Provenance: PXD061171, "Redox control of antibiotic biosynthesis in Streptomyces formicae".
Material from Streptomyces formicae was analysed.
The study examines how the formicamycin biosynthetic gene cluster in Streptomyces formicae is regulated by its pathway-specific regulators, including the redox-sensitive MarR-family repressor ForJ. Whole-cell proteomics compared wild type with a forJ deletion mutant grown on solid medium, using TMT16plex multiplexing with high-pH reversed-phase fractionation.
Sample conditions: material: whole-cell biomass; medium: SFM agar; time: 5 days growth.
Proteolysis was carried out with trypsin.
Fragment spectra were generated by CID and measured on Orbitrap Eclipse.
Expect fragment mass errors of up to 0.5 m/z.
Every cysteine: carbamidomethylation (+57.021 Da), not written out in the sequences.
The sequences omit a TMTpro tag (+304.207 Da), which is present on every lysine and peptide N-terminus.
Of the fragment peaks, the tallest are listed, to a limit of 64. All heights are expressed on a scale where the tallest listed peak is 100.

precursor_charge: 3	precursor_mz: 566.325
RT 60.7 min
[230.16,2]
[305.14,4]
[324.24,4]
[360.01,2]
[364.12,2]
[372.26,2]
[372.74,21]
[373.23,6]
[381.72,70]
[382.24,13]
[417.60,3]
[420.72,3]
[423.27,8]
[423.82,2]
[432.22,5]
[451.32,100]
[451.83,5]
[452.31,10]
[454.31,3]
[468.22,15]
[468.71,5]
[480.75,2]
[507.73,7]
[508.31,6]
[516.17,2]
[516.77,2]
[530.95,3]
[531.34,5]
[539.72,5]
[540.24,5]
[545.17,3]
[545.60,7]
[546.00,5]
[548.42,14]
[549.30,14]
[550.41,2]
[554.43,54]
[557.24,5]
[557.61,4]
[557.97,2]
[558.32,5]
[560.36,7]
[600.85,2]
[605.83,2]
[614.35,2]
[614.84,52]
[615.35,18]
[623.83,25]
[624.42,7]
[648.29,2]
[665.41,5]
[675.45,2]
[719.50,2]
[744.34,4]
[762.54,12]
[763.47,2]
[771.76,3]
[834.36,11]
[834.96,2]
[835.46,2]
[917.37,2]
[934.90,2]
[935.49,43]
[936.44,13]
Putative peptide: VEDADTPTLK 99%
Chemical formula: C62[13C]14H127N13[15N]4O25
Calculated monoisotopic mass: 1695.9540 Da
Explained intensity: 54%
Cleavages seen: 5 of 9
From protein: Nucleotide pyrophosphatase (KY5_2995c, A0A291Q963)
Taxon: Streptomyces formicae
Assigned peaks: 451.32 [y1], 665.41 [y3], 762.54 [y4], 381.72 [y4++], 719.50 [b4], 834.36 [b5], 935.49 [b6], 468.22 [b6++], 623.83 [b9++], 423.27 [y5-H2O++], 614.84 [b9-H2O++], 763.47 [y4 isotope], 936.44 [b6 isotope]